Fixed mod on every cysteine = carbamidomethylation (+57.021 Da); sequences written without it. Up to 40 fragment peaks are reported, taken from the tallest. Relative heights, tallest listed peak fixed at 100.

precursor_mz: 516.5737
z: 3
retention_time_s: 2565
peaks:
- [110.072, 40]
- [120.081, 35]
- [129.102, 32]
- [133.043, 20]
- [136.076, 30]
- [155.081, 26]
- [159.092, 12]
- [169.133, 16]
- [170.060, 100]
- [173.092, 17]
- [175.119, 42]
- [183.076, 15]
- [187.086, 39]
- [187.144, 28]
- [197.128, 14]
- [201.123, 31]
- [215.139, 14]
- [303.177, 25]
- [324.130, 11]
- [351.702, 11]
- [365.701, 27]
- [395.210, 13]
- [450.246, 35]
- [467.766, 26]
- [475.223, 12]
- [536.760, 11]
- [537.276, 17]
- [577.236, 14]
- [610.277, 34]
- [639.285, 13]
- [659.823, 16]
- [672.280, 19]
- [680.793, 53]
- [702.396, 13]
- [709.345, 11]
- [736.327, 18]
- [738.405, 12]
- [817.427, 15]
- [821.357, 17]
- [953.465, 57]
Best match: EAAGEHPFVCFGAR - probable, 90%
Mods: only the fixed ones
Molecular formula: C68H98N20O20S
Calculated mass: 1546.6987 Da
Bond coverage: 6 of 13
Neutral mass: 1546.699 Da
Order not fixed by the main ion series: E1-H6, P7-F8, G12-A13
Peak identities:
immonium H: 110.072
immonium F: 120.081
immonium C(cam): 133.043
a2: 173.092
y1: 175.119
b2-H2O: 183.076
y3: 303.177
internal GEH: 324.130
y4: 450.246
b6-H2O: 577.236
y5: 610.277
y6: 709.345
b8-H2O: 821.357
y8: 953.465

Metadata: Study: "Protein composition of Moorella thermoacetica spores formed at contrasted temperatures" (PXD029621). In terms of species, the sample is from Moorella thermoacetica ATCC 39073. Sample details: strain: ATCC 39073; material: spores; treatment: sporulation at 55 °C; medium: meat liver agar; extract: total spore protein extract. Protease for the digest: trypsin. Acquisition: HCD on Exactive Plus.